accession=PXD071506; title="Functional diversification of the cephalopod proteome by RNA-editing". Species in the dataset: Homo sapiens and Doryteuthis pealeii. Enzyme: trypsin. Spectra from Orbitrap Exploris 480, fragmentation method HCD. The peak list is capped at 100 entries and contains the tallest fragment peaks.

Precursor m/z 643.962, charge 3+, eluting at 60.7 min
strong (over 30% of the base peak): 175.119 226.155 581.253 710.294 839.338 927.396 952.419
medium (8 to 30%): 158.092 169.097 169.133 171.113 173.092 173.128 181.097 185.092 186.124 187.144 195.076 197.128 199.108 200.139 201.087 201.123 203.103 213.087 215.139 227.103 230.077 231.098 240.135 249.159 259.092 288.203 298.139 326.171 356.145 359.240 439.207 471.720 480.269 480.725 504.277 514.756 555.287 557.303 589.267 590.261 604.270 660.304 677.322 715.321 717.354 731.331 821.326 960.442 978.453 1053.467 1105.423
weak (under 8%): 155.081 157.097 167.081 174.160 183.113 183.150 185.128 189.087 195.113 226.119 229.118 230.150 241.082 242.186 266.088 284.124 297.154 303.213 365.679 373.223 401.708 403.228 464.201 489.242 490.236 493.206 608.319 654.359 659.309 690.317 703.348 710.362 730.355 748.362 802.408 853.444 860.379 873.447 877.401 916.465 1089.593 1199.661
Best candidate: QGKYEAAETLEEC[Cysteinyl]ALR - fairly confident
Mods: cysteinylation on C13
Matched intensity: 39%
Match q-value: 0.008
From protein: Kinesin light chain (P46825)
Position in protein: 484-499
Observed mass: 1928.864 Da
Peak assignments: 158.092 (a2), 175.119 (y1), 288.203 (y2), 297.154 (b3-17), 359.240 (y3), 365.679 (b7-18^2+), 439.207 (b8^2+), 480.725 (b9-18^2+), 581.253 (y4), 659.309 (b6-18), 660.304 (b6-17), 677.322 (b6), 710.294 (y5), 730.355 (b7-18), 731.331 (b7-17), 748.362 (b7), 821.326 (y6-18), 839.338 (y6), 860.379 (b8-17), 877.401 (b8), 952.419 (y7), 960.442 (b9-18), 978.453 (b9), 1053.467 (y8)